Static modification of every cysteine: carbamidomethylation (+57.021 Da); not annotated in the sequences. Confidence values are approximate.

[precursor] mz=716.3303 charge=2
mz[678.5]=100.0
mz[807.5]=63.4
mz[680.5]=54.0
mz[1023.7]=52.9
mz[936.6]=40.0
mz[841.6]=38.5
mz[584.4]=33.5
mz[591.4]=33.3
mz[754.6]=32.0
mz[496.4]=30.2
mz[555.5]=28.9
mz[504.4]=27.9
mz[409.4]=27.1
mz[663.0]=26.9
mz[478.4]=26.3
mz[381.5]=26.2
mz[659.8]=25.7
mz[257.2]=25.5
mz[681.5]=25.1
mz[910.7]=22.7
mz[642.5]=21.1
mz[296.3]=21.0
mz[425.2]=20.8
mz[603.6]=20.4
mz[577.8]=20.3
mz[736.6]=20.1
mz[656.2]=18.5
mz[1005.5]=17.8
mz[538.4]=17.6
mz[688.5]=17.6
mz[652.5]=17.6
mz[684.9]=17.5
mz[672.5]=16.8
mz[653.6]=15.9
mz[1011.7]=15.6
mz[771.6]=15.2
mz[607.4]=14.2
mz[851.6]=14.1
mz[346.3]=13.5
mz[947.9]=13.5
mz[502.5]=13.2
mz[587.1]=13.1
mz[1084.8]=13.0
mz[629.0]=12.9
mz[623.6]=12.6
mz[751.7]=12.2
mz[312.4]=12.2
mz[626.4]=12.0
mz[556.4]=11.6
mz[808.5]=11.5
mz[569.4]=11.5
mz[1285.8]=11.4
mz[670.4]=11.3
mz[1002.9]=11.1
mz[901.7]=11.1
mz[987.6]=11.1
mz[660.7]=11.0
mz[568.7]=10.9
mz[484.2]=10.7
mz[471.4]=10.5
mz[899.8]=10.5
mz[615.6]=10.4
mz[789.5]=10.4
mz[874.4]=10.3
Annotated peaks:
- y6, 678.5
- y7, 807.5
- y9, 1023.7
- y8, 936.6
- b8, 841.6
- y5, 591.4
- b7, 754.6
- b5, 496.4
- y4, 504.4
- b4, 409.4
- b5-H2O, 478.4
- y2-H2O, 257.2
- b3, 296.3
- b7-H2O, 736.6
- b6-H2O, 607.4
- y7 iso1, 808.5
- b12, 1285.8
Call: (pyro)-QPSLSEESSTQQK
ID confidence: 0.99
Chemical formula: C58H94N16O26
Share of listed intensity explained: 42%
Cleavages seen: 8 of 12
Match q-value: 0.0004
Taxon: Drosophila melanogaster
Measured neutral mass: 1430.646 Da
Order not shown by the fragments: Q1-S3, T10-Q12

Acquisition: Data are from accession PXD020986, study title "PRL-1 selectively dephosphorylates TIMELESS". The sample material stems from Drosophila melanogaster. The digest was prepared with trypsin. Fragmentation: CID; instrument: LTQ Orbitrap Elite. Fragment masses are of low resolution, good to about 0.5 m/z.